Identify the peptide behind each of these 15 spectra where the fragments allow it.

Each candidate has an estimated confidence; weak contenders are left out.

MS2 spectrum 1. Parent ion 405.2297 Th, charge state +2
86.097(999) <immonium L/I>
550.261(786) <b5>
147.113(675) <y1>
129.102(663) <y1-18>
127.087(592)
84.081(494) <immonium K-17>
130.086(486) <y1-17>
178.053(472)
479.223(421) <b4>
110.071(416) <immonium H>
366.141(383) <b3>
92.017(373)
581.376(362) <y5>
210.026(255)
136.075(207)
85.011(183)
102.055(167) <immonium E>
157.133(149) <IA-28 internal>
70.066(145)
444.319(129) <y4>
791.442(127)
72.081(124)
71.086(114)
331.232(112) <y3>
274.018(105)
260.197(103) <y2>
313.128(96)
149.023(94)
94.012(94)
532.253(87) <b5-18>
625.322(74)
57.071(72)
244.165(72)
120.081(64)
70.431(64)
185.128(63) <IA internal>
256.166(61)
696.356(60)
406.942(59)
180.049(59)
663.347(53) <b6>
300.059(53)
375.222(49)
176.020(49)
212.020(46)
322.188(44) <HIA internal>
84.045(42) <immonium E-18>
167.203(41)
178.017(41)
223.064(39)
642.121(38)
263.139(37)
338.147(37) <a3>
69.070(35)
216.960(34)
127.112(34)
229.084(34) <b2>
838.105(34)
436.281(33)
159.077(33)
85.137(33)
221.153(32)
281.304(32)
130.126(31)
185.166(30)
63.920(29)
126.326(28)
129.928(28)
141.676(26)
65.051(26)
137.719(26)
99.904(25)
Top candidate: (+27.99)-AEHIAIK [0.85]; other [0.15]
Explained intensity: 60%

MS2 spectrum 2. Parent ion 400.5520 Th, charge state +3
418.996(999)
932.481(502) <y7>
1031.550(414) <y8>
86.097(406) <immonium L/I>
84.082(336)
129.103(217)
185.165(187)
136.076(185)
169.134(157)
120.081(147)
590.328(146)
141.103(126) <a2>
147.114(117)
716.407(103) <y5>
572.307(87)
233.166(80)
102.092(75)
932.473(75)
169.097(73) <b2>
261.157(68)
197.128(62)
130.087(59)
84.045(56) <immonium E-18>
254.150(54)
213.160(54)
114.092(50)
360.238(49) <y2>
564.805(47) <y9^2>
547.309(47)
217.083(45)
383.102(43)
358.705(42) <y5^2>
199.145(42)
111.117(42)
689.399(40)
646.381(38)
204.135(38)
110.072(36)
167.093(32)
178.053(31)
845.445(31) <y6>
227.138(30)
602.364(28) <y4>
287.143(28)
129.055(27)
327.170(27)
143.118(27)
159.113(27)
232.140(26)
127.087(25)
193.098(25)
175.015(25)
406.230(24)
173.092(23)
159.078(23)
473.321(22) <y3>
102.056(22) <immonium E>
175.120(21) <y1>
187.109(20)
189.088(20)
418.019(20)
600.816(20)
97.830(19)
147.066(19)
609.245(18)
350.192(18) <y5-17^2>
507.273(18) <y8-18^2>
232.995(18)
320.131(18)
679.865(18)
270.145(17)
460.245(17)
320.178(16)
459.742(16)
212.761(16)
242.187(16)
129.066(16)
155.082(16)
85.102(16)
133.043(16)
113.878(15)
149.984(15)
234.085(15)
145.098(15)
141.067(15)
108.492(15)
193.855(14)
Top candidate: APVSENELK(+57.02)R [0.70]; other [0.30]

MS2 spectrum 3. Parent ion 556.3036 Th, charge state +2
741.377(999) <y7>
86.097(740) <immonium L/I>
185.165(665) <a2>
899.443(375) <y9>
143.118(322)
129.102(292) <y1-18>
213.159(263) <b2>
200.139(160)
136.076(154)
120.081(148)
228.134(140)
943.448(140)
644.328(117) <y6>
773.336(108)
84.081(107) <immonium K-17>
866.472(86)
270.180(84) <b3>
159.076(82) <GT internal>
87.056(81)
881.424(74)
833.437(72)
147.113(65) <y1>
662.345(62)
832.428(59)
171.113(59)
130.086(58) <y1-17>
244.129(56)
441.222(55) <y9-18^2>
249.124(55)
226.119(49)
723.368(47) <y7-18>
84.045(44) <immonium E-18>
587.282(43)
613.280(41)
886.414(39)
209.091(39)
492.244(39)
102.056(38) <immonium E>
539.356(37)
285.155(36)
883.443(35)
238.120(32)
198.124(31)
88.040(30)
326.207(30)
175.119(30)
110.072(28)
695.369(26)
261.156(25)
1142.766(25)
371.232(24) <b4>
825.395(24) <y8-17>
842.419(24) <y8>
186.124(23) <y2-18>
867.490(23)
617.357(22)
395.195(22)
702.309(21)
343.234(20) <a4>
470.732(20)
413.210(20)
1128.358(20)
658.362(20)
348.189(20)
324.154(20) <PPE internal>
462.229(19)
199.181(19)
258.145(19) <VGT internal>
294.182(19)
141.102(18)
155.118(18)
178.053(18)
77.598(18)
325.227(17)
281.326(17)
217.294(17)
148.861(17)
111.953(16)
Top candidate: LVGTPPES(+27.99)VGK [0.85]; other [0.15]
Explained intensity: 60%

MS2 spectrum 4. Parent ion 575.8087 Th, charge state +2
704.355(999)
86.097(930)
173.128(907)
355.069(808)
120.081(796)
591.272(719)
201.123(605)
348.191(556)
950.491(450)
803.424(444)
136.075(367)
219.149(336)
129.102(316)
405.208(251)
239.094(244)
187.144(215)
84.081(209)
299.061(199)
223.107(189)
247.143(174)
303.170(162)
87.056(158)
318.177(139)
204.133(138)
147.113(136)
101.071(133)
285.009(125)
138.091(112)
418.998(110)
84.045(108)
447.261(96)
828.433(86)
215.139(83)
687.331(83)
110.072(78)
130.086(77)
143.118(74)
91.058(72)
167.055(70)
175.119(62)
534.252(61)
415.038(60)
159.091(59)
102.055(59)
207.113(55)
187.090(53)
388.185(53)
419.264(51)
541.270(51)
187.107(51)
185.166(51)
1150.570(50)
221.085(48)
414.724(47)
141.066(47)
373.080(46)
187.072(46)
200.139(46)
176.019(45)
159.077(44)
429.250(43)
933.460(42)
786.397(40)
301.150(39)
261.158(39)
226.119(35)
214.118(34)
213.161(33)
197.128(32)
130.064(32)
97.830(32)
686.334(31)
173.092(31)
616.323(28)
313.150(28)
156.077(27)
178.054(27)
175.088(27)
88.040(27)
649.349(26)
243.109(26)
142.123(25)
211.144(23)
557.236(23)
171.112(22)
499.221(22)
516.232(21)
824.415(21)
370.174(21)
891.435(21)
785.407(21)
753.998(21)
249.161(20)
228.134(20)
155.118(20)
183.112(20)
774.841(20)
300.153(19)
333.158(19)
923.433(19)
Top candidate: not identified

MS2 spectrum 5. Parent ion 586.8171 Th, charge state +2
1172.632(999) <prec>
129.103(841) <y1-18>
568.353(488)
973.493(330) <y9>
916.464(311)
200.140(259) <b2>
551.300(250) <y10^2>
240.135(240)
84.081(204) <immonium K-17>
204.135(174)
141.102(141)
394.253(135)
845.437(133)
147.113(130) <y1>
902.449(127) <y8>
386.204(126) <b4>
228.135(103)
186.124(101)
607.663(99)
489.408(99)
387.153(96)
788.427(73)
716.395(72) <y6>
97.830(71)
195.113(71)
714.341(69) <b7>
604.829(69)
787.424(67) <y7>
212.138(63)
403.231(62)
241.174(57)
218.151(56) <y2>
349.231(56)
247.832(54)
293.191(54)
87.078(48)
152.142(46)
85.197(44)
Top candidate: AKADAE(+57.02)ALQAK [0.70]; other [0.30]

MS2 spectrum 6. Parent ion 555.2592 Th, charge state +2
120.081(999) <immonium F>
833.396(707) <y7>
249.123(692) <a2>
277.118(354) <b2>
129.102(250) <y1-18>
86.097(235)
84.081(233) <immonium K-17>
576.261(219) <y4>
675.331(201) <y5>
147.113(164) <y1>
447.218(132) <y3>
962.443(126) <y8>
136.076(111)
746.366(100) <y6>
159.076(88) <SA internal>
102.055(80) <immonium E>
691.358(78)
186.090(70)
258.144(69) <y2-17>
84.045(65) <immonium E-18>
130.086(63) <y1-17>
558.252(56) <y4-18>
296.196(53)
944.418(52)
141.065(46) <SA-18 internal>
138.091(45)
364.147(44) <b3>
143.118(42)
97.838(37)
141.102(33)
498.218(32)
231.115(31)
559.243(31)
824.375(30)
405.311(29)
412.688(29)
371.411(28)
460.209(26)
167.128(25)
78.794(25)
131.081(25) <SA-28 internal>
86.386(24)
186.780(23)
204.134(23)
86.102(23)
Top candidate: FESAVED(+57.02)QK [0.75]; other [0.25]

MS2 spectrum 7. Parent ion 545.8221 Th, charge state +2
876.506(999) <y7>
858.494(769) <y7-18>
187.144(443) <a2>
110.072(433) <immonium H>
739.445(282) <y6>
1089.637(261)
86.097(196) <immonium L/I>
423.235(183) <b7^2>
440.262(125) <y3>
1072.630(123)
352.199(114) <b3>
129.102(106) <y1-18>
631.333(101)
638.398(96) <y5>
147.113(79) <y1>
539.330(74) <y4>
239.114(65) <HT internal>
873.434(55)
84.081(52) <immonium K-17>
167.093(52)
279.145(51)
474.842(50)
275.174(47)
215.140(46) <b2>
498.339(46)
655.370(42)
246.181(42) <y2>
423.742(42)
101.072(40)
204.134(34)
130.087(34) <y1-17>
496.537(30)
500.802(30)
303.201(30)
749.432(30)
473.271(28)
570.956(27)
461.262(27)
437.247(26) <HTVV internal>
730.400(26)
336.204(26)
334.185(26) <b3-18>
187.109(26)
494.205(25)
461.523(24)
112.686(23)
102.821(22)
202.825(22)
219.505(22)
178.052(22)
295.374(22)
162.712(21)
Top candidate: TIHTVVH(+57.02)VK [0.75]; other [0.25]

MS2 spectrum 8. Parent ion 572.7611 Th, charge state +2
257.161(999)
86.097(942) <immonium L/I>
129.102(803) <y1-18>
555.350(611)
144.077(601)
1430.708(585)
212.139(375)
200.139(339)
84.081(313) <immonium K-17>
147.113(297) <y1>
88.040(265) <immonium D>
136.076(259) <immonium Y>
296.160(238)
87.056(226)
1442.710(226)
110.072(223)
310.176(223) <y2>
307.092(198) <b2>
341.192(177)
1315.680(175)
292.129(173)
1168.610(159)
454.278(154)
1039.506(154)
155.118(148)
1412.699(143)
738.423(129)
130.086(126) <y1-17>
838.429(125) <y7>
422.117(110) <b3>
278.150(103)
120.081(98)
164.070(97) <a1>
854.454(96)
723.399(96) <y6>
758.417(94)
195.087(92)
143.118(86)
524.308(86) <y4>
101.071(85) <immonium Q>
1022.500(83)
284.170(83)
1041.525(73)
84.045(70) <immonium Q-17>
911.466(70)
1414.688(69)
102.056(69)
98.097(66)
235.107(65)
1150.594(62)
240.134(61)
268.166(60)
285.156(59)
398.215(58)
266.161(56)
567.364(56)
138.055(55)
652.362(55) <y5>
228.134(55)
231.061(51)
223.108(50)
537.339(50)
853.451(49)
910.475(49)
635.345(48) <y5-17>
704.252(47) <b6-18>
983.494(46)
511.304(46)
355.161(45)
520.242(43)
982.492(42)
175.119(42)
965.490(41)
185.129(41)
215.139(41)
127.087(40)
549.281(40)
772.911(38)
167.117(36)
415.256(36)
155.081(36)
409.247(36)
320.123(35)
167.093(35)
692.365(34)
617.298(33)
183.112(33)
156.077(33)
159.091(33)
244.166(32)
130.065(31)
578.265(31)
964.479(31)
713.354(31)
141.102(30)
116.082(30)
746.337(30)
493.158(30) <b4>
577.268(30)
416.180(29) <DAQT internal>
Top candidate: (+27.99)-YDDAQTIYK [0.65]; other [0.35]

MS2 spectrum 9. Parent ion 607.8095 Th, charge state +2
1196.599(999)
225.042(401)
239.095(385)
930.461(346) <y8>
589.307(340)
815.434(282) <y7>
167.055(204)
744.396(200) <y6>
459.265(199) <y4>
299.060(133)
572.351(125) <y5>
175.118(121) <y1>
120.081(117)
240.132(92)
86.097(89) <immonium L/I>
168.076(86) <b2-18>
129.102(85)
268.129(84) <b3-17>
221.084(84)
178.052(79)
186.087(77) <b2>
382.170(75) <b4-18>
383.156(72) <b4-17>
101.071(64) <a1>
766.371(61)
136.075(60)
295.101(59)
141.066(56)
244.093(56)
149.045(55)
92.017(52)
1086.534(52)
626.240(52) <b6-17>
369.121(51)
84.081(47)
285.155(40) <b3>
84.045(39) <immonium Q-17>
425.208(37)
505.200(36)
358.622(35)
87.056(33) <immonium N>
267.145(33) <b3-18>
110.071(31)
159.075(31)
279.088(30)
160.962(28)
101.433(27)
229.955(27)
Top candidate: QGVDAD(+57.02)INGLR [0.90]
Explained intensity: 35%

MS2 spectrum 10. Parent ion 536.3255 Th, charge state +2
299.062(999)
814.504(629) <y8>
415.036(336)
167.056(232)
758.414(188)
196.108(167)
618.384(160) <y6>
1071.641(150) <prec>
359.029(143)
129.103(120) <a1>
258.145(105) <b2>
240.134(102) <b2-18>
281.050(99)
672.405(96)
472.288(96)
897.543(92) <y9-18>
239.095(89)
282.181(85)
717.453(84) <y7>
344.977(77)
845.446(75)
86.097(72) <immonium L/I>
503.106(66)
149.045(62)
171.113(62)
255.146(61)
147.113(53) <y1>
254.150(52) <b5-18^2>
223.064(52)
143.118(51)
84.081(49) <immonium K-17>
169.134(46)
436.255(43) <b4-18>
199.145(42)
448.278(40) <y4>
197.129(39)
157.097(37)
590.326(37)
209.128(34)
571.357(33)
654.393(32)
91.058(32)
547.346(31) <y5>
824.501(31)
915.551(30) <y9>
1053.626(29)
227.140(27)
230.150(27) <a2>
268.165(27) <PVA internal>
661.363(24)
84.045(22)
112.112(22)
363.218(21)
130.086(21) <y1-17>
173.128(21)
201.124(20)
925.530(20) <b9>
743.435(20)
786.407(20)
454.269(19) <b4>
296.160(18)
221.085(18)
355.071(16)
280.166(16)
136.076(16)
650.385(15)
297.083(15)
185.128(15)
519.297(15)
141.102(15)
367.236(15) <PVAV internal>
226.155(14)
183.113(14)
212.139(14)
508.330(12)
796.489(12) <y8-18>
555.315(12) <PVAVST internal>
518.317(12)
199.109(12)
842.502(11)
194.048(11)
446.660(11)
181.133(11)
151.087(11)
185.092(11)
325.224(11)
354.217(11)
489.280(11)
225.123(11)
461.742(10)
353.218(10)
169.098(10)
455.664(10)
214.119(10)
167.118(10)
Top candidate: K(+27.99)TPVAVSTIK [0.80]; (+27.99)-KTPVAVSTIK [0.10]
The fragments leave the site open.

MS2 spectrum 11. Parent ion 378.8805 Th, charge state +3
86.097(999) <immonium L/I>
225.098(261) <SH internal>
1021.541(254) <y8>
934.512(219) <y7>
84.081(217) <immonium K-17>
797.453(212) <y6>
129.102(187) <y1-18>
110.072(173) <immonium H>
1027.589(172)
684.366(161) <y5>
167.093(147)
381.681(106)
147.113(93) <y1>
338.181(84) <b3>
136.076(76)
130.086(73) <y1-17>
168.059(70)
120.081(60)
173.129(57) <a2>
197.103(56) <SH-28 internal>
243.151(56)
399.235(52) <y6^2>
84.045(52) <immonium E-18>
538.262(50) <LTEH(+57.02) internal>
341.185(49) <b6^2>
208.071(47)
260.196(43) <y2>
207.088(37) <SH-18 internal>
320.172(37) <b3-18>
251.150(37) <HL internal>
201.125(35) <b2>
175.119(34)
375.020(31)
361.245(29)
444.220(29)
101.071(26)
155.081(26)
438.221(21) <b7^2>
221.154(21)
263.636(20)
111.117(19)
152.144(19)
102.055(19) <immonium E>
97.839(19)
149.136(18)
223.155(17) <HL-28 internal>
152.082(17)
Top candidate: ISHLTEH(+57.02)LK [0.40]; ISHLTE(+57.02)HLK [0.30]; other [0.30]
The fragments leave the site open.

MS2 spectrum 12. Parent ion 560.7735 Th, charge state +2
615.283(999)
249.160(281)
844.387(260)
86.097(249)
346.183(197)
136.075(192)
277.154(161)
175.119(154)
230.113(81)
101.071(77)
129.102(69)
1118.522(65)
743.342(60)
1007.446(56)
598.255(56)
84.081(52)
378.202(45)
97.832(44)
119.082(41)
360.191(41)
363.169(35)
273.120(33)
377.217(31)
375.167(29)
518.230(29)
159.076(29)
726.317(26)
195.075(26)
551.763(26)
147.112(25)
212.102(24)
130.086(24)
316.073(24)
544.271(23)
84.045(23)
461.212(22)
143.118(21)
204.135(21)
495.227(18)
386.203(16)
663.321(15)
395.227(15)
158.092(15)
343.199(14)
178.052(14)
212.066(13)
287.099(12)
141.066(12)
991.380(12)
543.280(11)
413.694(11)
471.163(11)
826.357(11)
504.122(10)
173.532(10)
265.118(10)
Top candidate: no reliable match

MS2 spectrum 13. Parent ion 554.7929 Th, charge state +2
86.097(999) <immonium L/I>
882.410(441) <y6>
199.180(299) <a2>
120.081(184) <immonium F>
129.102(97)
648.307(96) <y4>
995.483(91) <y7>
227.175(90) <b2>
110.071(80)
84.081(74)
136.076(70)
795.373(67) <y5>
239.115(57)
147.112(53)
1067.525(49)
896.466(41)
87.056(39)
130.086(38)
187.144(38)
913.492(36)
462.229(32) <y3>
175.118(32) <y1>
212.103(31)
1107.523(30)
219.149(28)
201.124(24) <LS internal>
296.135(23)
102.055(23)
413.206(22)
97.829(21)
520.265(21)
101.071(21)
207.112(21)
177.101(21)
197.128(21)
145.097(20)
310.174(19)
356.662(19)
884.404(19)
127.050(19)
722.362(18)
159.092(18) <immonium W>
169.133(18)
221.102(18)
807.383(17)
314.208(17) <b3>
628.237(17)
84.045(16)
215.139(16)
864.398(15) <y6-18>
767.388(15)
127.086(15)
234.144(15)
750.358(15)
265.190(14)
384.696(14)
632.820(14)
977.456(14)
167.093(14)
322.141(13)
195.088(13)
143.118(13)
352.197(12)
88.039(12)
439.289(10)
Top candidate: ILSFWTE(+57.02)R [0.75]; other [0.25]

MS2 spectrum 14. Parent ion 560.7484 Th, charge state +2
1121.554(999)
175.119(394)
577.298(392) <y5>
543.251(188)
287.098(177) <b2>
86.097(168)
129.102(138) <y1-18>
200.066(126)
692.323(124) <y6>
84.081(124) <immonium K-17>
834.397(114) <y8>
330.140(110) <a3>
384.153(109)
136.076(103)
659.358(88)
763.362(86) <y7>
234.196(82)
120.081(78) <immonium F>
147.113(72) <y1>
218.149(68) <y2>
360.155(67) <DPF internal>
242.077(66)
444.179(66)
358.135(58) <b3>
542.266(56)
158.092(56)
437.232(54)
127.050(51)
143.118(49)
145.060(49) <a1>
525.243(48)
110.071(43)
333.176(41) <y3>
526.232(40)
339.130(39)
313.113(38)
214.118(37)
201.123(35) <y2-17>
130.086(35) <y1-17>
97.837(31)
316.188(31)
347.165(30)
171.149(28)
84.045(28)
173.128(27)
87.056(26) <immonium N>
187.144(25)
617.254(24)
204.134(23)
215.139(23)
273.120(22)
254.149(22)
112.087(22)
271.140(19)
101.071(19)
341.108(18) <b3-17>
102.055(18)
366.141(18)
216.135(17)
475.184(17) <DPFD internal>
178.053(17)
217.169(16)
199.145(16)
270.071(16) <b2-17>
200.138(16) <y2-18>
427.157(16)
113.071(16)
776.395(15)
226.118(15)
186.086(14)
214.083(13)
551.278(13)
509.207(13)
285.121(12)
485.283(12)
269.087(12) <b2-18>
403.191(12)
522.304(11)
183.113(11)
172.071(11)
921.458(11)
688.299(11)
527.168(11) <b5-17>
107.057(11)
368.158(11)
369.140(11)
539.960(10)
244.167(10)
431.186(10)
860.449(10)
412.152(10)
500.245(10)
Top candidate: D(+57.02)NAADPFDAK [0.50]; (+57.02)-DNAADPFDAK [0.20]; other [0.30]
The fragments leave the site open.

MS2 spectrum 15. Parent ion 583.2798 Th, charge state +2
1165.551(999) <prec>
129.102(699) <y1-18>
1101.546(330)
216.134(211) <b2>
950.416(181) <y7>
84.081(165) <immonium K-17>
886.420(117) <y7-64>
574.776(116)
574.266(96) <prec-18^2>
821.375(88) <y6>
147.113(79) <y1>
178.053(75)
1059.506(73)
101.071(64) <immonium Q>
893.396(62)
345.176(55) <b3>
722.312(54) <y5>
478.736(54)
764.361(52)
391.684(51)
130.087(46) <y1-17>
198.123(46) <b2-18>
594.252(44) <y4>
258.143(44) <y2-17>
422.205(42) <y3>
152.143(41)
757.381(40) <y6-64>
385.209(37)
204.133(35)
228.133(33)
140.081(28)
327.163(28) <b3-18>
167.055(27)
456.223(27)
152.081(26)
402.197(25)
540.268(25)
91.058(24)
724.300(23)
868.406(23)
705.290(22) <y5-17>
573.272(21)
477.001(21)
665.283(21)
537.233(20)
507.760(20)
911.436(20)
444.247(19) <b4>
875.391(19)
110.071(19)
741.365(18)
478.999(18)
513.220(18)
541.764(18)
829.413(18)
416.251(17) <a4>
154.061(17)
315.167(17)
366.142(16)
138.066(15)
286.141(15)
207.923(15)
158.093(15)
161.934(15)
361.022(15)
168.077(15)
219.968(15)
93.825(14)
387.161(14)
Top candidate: SKEVQD(+57.02)M(+15.99)QK [0.70]; other [0.30]

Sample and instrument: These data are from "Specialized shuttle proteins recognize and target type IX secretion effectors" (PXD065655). The sample analysed here came from Flavobacterium johnsoniae. The study asks which PorP/SprF-like shuttle proteins recognize Type B C-terminal domains (CTDs) of type IX secretion substrates in Flavobacterium johnsoniae. Strains producing sfGFP fused to various CTDs, or periplasmic sfGFP as a control, were cross-linked and anti-GFP pull-downs were analysed by label-free quantitative proteomics, with three biological replicates each injected three times. enzyme=trypsin. These spectra were measured on Q Exactive Plus. Peaks come from MaxQuant's processed lists, in which most multiply charged fragments are given as 1+.